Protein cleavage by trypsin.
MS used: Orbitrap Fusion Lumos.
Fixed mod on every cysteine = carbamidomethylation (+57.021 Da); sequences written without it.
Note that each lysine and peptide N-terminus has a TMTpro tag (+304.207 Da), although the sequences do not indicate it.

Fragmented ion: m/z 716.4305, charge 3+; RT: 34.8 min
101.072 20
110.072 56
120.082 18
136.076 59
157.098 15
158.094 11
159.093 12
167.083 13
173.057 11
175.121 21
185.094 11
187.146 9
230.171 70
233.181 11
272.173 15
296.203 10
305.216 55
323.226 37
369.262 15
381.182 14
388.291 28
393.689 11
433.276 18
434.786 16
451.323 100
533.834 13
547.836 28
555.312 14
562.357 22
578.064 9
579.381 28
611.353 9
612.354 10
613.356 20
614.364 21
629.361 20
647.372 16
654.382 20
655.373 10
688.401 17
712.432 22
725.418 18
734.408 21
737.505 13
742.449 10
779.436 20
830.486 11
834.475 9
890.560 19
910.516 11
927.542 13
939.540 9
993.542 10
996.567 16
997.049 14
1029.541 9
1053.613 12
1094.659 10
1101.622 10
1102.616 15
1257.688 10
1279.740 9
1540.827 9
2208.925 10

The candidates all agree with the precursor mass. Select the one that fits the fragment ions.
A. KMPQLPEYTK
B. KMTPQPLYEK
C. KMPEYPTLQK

The answer is C. b and y ions matched in the spectrum: 5 for A, 6 for B and 11 for C.

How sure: 99%
Identified fragments: 101.072 -> imm Q | 136.076 -> imm Y | 305.216 -> cleaved tag | 369.262 -> b1++ | 434.786 -> b2++ | 451.323 -> y1 | 547.836 -> b4++ | 562.357 -> y2-NH3 | 579.381 -> y2 | 629.361 -> b5++ | 737.505 -> b1 | 890.560 -> y5 | 1053.613 -> y6 | 1094.659 -> b4 | 1279.740 -> y8